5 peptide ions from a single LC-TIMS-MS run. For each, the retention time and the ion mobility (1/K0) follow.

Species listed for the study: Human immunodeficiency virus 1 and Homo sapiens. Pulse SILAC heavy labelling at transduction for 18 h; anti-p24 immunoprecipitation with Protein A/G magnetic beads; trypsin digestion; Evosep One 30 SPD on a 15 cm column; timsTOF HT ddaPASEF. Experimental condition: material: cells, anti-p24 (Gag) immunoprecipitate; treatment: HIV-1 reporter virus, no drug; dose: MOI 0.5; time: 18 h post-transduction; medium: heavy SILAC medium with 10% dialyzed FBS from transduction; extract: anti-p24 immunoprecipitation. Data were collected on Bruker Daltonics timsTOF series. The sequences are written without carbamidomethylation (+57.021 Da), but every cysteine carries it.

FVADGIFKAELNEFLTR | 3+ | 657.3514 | 37.1 min | 0.854
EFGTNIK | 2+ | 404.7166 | 9.5 min | 0.748
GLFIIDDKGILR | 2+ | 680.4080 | 30.1 min | 1.020
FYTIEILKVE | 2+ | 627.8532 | 32.6 min | 0.923
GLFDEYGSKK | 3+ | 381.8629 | 14.2 min | 0.689